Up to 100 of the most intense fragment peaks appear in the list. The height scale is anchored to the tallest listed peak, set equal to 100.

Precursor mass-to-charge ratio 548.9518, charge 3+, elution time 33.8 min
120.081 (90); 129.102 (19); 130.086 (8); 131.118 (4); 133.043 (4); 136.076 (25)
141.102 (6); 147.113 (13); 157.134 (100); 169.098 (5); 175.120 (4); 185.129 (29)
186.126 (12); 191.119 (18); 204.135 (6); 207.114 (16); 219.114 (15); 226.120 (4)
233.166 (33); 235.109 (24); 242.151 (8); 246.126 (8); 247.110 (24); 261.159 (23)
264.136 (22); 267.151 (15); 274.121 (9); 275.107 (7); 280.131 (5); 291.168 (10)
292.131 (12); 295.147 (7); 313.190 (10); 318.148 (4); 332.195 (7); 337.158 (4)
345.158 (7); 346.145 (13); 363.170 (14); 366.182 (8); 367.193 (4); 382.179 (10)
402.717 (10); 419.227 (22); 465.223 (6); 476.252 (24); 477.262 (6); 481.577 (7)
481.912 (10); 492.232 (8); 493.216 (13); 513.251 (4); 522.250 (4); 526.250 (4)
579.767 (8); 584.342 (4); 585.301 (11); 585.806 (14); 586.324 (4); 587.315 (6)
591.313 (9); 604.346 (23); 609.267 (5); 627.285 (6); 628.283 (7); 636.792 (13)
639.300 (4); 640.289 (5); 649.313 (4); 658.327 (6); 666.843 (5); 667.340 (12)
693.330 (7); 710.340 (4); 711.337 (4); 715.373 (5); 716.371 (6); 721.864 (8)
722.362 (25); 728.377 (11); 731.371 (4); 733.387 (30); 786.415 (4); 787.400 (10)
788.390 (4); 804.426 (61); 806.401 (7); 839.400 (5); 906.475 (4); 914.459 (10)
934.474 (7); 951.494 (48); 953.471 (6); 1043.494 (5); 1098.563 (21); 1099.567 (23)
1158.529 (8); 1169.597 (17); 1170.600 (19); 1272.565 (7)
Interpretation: ALQYAFFAEK[Carbamidomethyl]SANK (good, 90%)
Mods: carbamidomethylation on K10; Theoretical neutral mass: 1643.8308 Da; Mass error: +1.7 ppm; Share of listed intensity explained: 69%; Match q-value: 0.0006; From protein: Peroxisomal bifunctional enzyme (Ehhadh, Q9DBM2); Location: 265-278; Organism: Mus musculus; Neutral mass: 1643.834 Da; Order taken from the database: none
Fragment matches:
157.134: a2
120.081: Imm-F
804.426: y7
951.494: y8
733.387: y6
185.129: b2
722.362: y12-NH3(2+)
136.076: Imm-Y
476.252: b4
235.109: internal YA
604.346: y5
1099.567: y9 iso1
261.159: y2
264.136: internal QY-CO
419.227: y4
1098.563: y9
129.102: y1-H2O
1170.600: y10 iso1
191.119: internal AF-CO
1169.597: y10
207.114: internal YA-CO
267.151: internal FF-CO
219.114: internal AF
363.170: internal QYA
585.806: y10(2+) iso1
147.113: y1
292.131: internal QY
585.301: y10(2+)
402.717: y7(2+)
313.190: b3
382.179: internal YAF
787.400: y13(2+)
721.864: y12-H2O(2+)
130.086: y1-NH3
366.182: internal AFF
242.151: internal LQ
295.147: internal FF
934.474: y8-NH3
332.195: y3
587.315: y5-NH3
658.327: y11-NH3(2+)
716.371: y6-NH3
666.843: y11(2+)
715.373: y6-H2O
367.193: y6(2+)
786.415: y7-H2O

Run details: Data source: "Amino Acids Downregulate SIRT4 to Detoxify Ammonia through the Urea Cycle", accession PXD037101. Origin (species): Mus musculus. Enzyme: trypsin. Mass spectrometer: Orbitrap Fusion Lumos. Fragmentation method: HCD.